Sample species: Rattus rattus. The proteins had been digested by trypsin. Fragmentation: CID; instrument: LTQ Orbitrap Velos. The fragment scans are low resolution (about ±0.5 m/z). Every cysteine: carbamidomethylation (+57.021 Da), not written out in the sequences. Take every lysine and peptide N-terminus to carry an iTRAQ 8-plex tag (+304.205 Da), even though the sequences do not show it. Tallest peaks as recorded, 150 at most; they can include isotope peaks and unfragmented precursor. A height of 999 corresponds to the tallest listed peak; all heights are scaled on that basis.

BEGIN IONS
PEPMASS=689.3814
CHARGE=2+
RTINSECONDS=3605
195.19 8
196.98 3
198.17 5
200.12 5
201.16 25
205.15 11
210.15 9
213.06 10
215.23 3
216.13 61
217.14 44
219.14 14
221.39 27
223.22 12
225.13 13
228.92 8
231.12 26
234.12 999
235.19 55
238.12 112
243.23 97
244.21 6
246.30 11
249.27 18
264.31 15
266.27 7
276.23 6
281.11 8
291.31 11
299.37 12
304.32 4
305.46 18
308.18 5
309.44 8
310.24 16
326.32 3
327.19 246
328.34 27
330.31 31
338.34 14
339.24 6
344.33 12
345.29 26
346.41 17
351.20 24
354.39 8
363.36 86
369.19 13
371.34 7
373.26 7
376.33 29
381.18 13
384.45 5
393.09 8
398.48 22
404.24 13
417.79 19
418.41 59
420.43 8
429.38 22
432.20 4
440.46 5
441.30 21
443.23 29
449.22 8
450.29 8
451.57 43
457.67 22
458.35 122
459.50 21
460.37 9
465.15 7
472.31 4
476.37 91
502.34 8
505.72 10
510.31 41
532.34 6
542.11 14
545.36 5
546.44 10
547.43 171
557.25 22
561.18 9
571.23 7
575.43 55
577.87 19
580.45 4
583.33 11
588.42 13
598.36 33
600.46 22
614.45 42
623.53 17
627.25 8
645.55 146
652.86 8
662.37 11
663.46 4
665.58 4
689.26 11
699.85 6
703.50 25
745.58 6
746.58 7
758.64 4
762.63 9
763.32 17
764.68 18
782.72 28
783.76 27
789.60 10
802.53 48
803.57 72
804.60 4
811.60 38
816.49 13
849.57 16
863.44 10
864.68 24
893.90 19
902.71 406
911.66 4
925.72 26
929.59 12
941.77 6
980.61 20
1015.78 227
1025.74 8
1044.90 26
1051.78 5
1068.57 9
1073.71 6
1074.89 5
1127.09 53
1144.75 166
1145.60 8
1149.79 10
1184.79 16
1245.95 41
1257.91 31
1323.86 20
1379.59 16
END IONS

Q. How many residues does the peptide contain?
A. Peptide length = 9 residues.

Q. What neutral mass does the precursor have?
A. 1376.748 Da; that is (m/z − 1.00728) times 2.

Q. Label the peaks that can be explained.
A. y2-H2O = 216.13 | y2 = 234.12 | y3-H2O = 345.29 | y3 = 363.36 | b1 = 418.41 | y4-H2O = 458.35 | y4-H2O M+1 = 459.50 | y4 = 476.37 | b2 = 547.43 | y5 = 575.43 | y6 = 703.50 | b4 = 803.57 | b4 M+1 = 804.60 | b5 = 902.71 | b6 = 1015.78 | b7 = 1144.75 | b7 M+1 = 1145.60 | b8 = 1245.95

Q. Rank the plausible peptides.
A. LEQQVLETN
Confidence: 99%
Next best: none in contention

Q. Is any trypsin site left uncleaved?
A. No.

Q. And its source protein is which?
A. Glutaredoxin-like protein (C18h5orf63, A0ABK0L350, Rattus norvegicus), residues 154 to 162.